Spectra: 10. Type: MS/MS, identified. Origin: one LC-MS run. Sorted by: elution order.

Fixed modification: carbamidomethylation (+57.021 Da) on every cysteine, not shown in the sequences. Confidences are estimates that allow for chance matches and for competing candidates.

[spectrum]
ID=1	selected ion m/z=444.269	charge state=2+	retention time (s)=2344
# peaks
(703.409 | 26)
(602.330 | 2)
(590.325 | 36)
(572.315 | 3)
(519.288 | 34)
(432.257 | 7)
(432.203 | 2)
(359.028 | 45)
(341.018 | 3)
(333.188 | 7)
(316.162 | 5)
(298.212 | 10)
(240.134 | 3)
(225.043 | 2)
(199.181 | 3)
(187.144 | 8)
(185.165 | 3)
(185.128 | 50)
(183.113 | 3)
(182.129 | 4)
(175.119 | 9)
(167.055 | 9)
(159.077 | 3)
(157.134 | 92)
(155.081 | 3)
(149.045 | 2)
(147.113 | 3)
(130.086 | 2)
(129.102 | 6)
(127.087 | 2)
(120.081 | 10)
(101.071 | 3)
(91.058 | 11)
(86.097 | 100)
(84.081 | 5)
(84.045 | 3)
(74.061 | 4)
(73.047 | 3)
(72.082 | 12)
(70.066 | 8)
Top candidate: AILASVSAR
Confidence: 99%
Not ruled out: none found
Matched intensity: 72%
Order not shown by the fragments: A1-I2, S7-A8
Fragment annotation:
86.097: imm L/I
157.134: a2
185.128: b2
590.325: y6
519.288: y5
703.409: y7
72.082: imm V
298.212: b3
175.119: y1
432.257: y4
333.188: y3
316.162: y3-NH3
159.077: int AS
572.315: y6-H2O

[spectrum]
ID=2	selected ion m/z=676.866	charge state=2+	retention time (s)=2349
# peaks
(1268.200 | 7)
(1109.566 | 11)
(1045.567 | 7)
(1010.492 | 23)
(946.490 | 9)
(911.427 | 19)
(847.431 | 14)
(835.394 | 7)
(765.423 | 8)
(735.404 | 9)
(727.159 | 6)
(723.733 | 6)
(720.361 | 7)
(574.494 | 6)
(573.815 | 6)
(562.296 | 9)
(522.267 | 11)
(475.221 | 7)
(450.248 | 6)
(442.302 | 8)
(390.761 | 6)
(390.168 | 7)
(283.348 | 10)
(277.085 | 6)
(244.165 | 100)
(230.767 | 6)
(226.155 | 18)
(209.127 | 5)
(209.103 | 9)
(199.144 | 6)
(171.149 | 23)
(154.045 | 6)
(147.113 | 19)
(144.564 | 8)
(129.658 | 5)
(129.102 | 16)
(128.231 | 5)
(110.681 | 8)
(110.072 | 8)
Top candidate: VVM[+15.9949]ELHADVVPK
Confidence: 99%
Not ruled out: none found
Matched intensity: 68%
Protein: Peptidyl-prolyl cis-trans isomerase (ppiaa, A0A8P4GLS2)
Location: 20-31
Taxon: Dicentrarchus labrax
Order not shown by the fragments: M3-E4, H6-D8
Fragment annotation:
244.165: y2
1010.492: b9
171.149: a2
147.113: y1
911.427: b8
226.155: y2-H2O
129.102: y1-H2O
847.431: b8-CH4SO
1109.566: b10
209.103: int HA
765.423: y7
110.072: imm H
442.302: y4
1045.567: b10-CH4SO
390.168: int M[+15.9949]EL
475.221: b4
277.085: int M[+15.9949]E
199.144: b2

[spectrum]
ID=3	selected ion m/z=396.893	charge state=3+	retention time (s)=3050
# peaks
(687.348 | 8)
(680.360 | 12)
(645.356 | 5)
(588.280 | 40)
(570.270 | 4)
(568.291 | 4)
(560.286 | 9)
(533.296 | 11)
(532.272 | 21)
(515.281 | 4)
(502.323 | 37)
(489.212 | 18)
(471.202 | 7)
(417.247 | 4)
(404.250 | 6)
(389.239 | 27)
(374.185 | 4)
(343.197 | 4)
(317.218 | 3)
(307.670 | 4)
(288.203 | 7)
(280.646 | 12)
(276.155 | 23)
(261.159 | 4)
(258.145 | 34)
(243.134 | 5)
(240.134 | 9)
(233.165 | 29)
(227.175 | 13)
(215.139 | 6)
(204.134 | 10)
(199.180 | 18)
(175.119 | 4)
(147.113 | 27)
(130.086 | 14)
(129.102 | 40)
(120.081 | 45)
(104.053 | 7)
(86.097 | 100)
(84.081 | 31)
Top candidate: GGMKDVVLLEK
Confidence: 99%
Not ruled out: none found
Matched intensity: 71%
Protein: Dimethylglycine dehydrogenase, mitochondrial (dmgdh, A0A8C4DC00)
Location: 76-86
Taxon: Dicentrarchus labrax
Order not shown by the fragments: G1-K4
Fragment annotation:
86.097: imm L/I
588.280: b6
129.102: y1-H2O
502.323: y4
258.145: y2-H2O
84.081: imm K-NH3
147.113: y1
389.239: y3
276.155: y2
199.180: int LL-CO
489.212: b5
130.086: y1-NH3
227.175: int LL
560.286: a6
687.348: b7
471.202: b5-H2O
104.053: imm M
215.139: int LE-CO
243.134: int LE
570.270: b6-H2O
374.185: b4
343.197: int KDV
Probably co-isolated: LFESIGK (2+), giving y2 204.134, b2 261.159, y3 317.218, y4 404.250, y5 533.296, y6 680.360

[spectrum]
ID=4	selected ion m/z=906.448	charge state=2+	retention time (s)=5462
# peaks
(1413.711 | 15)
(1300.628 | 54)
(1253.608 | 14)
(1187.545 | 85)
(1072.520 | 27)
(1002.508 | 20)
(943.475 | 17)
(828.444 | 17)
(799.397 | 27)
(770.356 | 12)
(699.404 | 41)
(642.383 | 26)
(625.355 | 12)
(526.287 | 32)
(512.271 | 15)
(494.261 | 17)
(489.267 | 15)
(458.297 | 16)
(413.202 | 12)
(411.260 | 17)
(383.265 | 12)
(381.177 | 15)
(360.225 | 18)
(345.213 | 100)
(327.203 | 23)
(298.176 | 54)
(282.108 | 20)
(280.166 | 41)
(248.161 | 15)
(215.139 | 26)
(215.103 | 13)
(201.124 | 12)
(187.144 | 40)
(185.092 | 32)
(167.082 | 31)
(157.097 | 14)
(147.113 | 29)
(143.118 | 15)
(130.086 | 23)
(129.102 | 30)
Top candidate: VDPSLLDEDEGPSLPTK
Confidence: 99%
Not ruled out: none found
Matched intensity: 82%
Protein: Protein RER1 (A0A8C4GJY3)
Location: 113-129
Taxon: Dicentrarchus labrax
Order not shown by the fragments: V1-D2, P3-S4, P12-S13
Fragment annotation:
345.213: y3
1187.545: y11
298.176: int PSL
1300.628: y12
280.166: int PSL-H2O
699.404: y7
526.287: int PSLLD
185.092: int PS
167.082: int PS-H2O
129.102: y1-H2O
147.113: y1
1072.520: y10
799.397: y15++
642.383: y6
130.086: y1-NH3
327.203: y3-H2O
494.261: b5-H2O
828.444: y8
411.260: int PSLL
943.475: y9
458.297: y4
512.271: b5
381.177: b4-H2O
1413.711: y13
248.161: y2
157.097: int PS-CO
215.103: b2
625.355: b6
201.124: int SL
413.202: int DPSL

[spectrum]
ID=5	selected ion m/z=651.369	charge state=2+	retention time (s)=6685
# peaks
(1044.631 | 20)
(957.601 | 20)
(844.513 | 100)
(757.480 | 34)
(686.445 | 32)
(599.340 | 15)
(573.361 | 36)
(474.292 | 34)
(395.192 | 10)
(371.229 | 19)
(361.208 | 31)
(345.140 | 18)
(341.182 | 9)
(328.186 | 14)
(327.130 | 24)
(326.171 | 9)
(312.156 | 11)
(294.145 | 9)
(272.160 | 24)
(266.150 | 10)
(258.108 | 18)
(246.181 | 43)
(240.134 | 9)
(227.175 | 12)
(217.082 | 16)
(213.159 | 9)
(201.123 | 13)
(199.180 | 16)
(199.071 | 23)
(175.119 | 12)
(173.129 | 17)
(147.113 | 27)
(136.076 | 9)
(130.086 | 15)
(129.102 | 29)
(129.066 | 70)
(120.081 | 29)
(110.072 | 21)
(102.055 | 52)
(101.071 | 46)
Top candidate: GAESLSALVLDVK
Confidence: 99%
Not ruled out: none found
Matched intensity: 81%
Order not shown by the fragments: G1-A2
Fragment annotation:
844.513: y8
129.066: b2
102.055: imm E
101.071: a2
246.181: y2
573.361: y5
757.480: y7
474.292: y4
686.445: y6
361.208: y3
129.102: y1-H2O
147.113: y1
272.160: int LSA
327.130: b4-H2O
199.071: int ES-H2O
1044.631: y10
957.601: y9
371.229: int SALV
258.108: b3
345.140: b4
173.129: int SL-CO
217.082: int ES
130.086: y1-NH3
328.186: int VLD
201.123: int SL
213.159: int LV

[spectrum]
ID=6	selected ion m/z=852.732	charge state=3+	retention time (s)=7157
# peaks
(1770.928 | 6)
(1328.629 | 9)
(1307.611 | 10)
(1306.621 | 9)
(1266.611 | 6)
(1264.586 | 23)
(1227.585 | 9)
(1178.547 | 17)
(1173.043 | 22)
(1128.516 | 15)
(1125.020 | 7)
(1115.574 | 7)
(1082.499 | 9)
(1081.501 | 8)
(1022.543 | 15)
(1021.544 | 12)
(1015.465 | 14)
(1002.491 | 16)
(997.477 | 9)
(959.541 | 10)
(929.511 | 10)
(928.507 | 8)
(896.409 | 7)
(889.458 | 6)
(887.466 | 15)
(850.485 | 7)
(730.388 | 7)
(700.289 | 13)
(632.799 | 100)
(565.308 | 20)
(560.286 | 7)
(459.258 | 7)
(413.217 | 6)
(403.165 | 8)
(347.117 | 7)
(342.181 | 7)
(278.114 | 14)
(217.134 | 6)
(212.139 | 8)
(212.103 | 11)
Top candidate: GGPPFAFVQFEDPRDSEDAVYGR
Confidence: 90%
Not ruled out: none found
Matched intensity: 47%
Protein: Splicing factor, arginine/serine-rich 1 (A0A8C4F2G9)
Location: 52-74
Taxon: Dicentrarchus labrax
Order not shown by the fragments: G1-P3, P4-A6, F7-D12, P13-D15, S16-D18, A19-V20, Y21-R23
Fragment annotation:
632.799: y11++
1264.586: y11
1173.043: y20++
565.308: y5
1015.465: y17++
700.289: int PRDSED
212.103: b3
1081.501: b20++
342.181: int PPF
896.409: y8
560.286: int PPFAF
413.217: int PPFA

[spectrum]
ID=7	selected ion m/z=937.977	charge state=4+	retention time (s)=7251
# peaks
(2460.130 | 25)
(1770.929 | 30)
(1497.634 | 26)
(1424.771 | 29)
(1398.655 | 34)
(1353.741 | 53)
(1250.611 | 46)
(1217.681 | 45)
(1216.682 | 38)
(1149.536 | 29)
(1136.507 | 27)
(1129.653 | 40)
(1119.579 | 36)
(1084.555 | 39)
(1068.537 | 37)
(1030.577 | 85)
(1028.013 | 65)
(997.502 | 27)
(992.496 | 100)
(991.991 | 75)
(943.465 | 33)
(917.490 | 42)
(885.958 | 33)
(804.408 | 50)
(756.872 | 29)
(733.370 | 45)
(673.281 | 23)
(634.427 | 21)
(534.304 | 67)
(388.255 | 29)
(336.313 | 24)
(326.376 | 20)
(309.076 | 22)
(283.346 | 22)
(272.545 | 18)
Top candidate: GKPLPDPYEASQDLAIAPDMTNAHSVLIASEEQLK
Confidence: 90%
Not ruled out: none found
Matched intensity: 65%
Protein: LLGL scribble cell polarity complex component 1 (llgl1, A0A8C4DQN3)
Location: 809-843
Taxon: Dicentrarchus labrax
Order not shown by the fragments: G1-E9, S11-D13, A15-A17, M20-N22, S30-E32, Q33-K35
Fragment annotation:
992.496: y18++ isotope
1030.577: y9
991.991: y18++
1353.741: y12
804.408: y7
1217.681: y11 isotope
733.370: y6
917.490: y8
1129.653: y10
1216.682: y11
1068.537: b10
1119.579: y21++
1398.655: b13
885.958: y16++
943.465: y17++
1770.929: y16
388.255: y3
1424.771: y13
997.502: b9
673.281: int PDPYEA

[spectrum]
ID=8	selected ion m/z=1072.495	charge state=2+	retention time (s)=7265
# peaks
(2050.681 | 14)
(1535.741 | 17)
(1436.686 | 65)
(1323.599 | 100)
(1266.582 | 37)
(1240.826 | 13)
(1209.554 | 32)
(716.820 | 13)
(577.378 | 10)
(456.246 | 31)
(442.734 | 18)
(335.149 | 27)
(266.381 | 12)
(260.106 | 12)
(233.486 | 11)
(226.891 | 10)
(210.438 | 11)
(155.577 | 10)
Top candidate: EGVYCVLGGPSFETIAECR
Confidence: 90%
Not ruled out: none found
Matched intensity: 66%
Order not shown by the fragments: E1-C5, P10-F12, E13-E17, C18-R19
Fragment annotation:
1323.599: y12
1436.686: y13
1266.582: b12
1209.554: y10
335.149: y2
1535.741: y14
260.106: int CV

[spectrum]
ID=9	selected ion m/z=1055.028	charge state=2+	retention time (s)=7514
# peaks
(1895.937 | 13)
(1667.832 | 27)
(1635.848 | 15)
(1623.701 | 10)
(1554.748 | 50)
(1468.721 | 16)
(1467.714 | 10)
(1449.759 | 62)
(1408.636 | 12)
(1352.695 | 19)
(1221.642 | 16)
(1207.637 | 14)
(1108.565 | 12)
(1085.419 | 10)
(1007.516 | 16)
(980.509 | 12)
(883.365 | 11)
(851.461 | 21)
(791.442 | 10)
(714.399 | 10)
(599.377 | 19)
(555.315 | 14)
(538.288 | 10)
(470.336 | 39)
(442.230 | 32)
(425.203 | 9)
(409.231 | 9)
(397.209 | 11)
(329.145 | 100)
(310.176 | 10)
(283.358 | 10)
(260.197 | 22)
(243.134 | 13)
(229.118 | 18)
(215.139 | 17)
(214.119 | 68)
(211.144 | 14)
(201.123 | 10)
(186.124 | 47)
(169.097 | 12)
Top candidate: NVDLLSDMLQEHDEPILK
Confidence: 99%
Not ruled out: none found
Matched intensity: 72%
Protein: Nucleosome assembly protein 1-like 1 (nap1l1, A0A8C4DS60)
Location: 216-233
Taxon: Dicentrarchus labrax
Order not shown by the fragments: N1-V2, P15-I16, L17-K18
Fragment annotation:
329.145: b3
214.119: b2
1554.748: y13
186.124: a2
470.336: y4
442.230: b4
1667.832: y14
260.197: y2
851.461: y7
599.377: y5
1352.695: y11
229.118: int DL
1221.642: y10
1468.721: y12 isotope
211.144: int PI
555.315: b5
1895.937: y16
1108.565: y9
980.509: y8
201.123: int LS
538.288: b5-NH3
1467.714: y12
714.399: y6
425.203: b4-NH3

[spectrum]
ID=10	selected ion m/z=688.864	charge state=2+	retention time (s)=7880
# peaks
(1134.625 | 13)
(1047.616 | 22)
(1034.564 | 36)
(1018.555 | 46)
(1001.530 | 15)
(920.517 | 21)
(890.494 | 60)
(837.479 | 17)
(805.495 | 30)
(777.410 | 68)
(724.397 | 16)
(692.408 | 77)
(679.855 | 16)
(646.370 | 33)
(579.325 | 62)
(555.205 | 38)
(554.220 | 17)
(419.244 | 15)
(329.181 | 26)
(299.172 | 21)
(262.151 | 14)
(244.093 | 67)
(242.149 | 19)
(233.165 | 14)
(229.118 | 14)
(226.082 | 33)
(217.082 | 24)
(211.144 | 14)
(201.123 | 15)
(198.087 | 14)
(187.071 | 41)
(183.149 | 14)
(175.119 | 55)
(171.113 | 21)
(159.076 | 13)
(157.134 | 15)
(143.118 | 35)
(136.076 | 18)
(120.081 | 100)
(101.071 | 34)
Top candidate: QDVNDILGFISR
Confidence: 99%
Not ruled out: none found
Matched intensity: 56%
Protein: C-type lectin domain-containing protein (A0A8C4HD09)
Location: 59-70
Taxon: Dicentrarchus labrax
Order not shown by the fragments: Q1-D2, G8-I10
Fragment annotation:
120.081: imm F
692.408: y6
244.093: b2
579.325: y5
175.119: y1
555.205: b5-NH3
1034.564: y9
143.118: int LG-CO
101.071: a1
226.082: b2-H2O
805.495: y7
171.113: int LG
920.517: y8
554.220: b5-H2O
679.855: prec-H2O++
201.123: int IS
229.118: int DI
262.151: y2

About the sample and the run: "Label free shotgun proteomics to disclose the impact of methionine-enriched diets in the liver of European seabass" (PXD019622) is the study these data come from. Organism of origin: Dicentrarchus labrax. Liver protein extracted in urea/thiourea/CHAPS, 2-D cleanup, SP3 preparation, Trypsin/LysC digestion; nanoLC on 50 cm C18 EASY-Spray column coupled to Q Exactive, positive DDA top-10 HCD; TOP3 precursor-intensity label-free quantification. The sample was digested using trypsin. The mass spectrometer used for acquisition was Q Exactive.